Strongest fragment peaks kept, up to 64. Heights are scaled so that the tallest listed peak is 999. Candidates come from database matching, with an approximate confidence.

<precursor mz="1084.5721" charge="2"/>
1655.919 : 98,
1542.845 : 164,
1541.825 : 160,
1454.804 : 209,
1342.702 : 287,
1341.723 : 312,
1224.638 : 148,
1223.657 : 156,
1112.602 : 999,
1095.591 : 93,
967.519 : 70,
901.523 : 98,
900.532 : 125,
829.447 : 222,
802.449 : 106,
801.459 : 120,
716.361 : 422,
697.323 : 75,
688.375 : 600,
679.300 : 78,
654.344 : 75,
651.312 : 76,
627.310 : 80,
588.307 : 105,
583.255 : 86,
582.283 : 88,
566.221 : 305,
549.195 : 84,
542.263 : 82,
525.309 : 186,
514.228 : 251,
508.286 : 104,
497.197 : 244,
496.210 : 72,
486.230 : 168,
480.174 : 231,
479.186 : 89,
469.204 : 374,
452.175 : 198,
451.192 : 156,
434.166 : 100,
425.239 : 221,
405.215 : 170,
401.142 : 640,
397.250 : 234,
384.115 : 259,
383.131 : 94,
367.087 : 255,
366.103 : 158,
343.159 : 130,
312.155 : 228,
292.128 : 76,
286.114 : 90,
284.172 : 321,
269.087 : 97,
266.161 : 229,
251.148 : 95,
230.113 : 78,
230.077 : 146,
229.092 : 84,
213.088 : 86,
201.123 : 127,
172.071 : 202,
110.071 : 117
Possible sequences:
1. GNNDILSITQPDVIYQIHK	0.99
Chemical formula: C96H154N26O31
Theoretical neutral mass: 2167.1273 Da
Explained intensity: 69%
Observed mass: 2167.130 Da
Order not fixed by the main ion series: G1-N2, T9-Q10, P11-D12, H18-K19
Peak identities:
1655.919 : 98 unassigned,
1542.845 : 164 unassigned,
1541.825 : 160 y13,
1454.804 : 209 y12,
1342.702 : 287 unassigned,
1341.723 : 312 y11,
1224.638 : 148 unassigned,
1223.657 : 156 y10-NH3,
1112.602 : 999 y9,
1095.591 : 93 y9-NH3,
967.519 : 70 unassigned,
901.523 : 98 unassigned,
900.532 : 125 y7,
829.447 : 222 unassigned,
802.449 : 106 unassigned,
801.459 : 120 y6,
716.361 : 422 PDVIYQ internal,
697.323 : 75 b7-NH3,
688.375 : 600 y5,
679.300 : 78 unassigned,
654.344 : 75 unassigned,
651.312 : 76 unassigned,
627.310 : 80 b6,
588.307 : 105 PDVIY internal,
583.255 : 86 unassigned,
582.283 : 88 unassigned,
566.221 : 305 unassigned,
549.195 : 84 unassigned,
542.263 : 82 unassigned,
525.309 : 186 y4,
514.228 : 251 b5,
508.286 : 104 y4-NH3,
497.197 : 244 b5-NH3,
496.210 : 72 b5-H2O,
486.230 : 168 a5,
480.174 : 231 unassigned,
479.186 : 89 unassigned,
469.204 : 374 unassigned,
452.175 : 198 unassigned,
451.192 : 156 unassigned,
434.166 : 100 unassigned,
425.239 : 221 PDVI internal,
405.215 : 170 IYQ internal,
401.142 : 640 b4,
397.250 : 234 y3,
384.115 : 259 b4-NH3,
383.131 : 94 b4-H2O,
367.087 : 255 unassigned,
366.103 : 158 unassigned,
343.159 : 130 NDI internal,
312.155 : 228 PDV internal,
292.128 : 76 YQ internal,
286.114 : 90 b3,
284.172 : 321 y2,
269.087 : 97 b3-NH3,
266.161 : 229 y2-H2O,
251.148 : 95 IH internal,
230.113 : 78 TQ internal,
230.077 : 146 ND internal,
229.092 : 84 NN internal,
213.088 : 86 PD internal,
201.123 : 127 LS internal,
172.071 : 202 b2,
110.071 : 117 immonium H

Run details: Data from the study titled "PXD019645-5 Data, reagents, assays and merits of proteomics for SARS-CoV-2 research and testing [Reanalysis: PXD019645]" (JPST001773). Digest: trypsin. Mass spectrometer: Orbitrap Fusion Lumos.